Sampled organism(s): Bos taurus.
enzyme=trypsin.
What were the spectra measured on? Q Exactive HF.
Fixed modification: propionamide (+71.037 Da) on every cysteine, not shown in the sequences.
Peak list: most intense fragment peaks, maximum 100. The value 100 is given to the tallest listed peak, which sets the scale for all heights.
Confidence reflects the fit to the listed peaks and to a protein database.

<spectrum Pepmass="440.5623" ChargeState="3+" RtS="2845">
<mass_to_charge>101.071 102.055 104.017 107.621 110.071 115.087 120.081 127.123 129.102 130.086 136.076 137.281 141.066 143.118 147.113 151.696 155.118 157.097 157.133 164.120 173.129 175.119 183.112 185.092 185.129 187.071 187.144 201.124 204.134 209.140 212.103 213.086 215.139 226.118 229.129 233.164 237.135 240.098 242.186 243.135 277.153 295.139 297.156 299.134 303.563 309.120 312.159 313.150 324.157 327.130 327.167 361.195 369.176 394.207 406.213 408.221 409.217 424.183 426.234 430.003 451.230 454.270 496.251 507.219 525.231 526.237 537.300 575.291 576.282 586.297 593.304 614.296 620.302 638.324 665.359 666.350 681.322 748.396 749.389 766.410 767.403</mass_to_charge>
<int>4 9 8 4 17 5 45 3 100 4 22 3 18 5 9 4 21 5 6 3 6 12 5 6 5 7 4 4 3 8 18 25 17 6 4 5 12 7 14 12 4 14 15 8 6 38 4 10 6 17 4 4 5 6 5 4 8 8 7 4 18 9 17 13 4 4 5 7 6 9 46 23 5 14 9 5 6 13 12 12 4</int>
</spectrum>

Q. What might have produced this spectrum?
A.
- HVVDYLPSYAR, confident

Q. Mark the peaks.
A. 110.071 imm. H; 136.076 imm. Y; 175.119 y1; 209.140 a2; 226.118 b4++; 229.129 y2-NH3; 237.135 b2; 297.156 y5++; 409.217 y3; 451.230 b4; 496.251 y4; 575.291 y5-H2O; 576.282 y5-NH3; 586.297 a5; 593.304 y5; 614.296 b5

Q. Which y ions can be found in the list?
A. y1, y3, y4 and y5.

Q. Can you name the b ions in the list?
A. b2, b4 and b5.

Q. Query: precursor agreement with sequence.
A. We calculate m/z 440.5629, so the error is -1.4 ppm.

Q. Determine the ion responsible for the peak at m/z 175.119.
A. The annotation at m/z 175.119 is y1, which stands for the last residue (R), charge 1+.